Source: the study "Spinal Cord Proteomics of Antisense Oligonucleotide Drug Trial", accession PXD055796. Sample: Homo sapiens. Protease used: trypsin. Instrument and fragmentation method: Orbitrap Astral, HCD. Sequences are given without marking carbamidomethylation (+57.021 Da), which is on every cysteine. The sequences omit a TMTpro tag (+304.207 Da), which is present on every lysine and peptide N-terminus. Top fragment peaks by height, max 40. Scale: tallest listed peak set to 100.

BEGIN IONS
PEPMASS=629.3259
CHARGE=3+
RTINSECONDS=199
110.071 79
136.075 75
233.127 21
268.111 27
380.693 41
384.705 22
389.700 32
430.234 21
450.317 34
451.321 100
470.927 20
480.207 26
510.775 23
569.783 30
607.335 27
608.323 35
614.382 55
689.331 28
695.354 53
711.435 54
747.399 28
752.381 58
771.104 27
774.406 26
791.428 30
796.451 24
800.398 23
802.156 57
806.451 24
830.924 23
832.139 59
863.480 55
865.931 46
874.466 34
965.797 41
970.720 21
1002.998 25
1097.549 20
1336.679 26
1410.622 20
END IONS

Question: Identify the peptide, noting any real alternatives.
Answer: TDSSTESYPYK, very high

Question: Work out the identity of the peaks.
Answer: y1 = 451.321, y2 = 614.382, y3 = 711.435, b3 = 608.323, b4 = 695.354, imm(Y) = 136.075

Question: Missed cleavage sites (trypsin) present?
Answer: Missed cleavages: none.

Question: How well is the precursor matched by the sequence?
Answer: Error -2.3 ppm vs. calculated m/z 629.3273.

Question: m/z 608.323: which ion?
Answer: The peak at m/z 608.323 comes from b3, that is, the first 3 residues (TDS), charge 1+.

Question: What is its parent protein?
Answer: Ubiquitin carboxyl-terminal hydrolase 54 (USP54, Q70EL1), residues 393 to 403.